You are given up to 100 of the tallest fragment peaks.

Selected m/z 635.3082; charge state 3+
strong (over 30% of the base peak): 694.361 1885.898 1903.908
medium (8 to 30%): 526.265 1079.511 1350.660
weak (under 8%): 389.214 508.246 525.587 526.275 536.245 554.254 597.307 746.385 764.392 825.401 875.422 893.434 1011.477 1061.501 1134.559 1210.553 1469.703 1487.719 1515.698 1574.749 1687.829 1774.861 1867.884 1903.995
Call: ESLSHPIEWMPAHVDR
How sure: high, 99%
Modifications: none
Chemical formula: C84H126N24O25S
Monoisotopic mass: 1902.9047 Da
Error: -1.0 ppm
Bond coverage: 12 of 15
Source protein: beta-galactosidase (Amuc_0824, B2UQC2)
Protein positions: 490-505
Protein's organism: Akkermansia muciniphila
Order not shown by the fragments: P6-I7, V14-R16
Annotated peaks: precursor = 1903.908 | y6 = 694.361 | y11 = 1350.660 | b9 = 1079.511 | internal PIEW = 526.265 | b8 = 893.434 | y14 = 1687.829 | y5 = 597.307 | y7 = 825.401 | y12 = 1487.719 | y15 = 1774.861 | b5 = 554.254 | b10 = 1210.553 | b5-H2O = 536.245 | b9-H2O = 1061.501 | y13 = 1574.749 | b8-H2O = 875.422 | y3 = 389.214 | y8 = 1011.477 | b7 = 764.392 | y12-H2O = 1469.703 | b7-H2O = 746.385 | y4 = 526.275 | y13^3+ = 525.587 | b13 = 1515.698

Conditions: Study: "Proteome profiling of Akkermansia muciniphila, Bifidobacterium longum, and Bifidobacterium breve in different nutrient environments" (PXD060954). Origin (species): Akkermansia muciniphila ATCC BAA-835. Digested with trypsin. The data come from timsTOF Pro.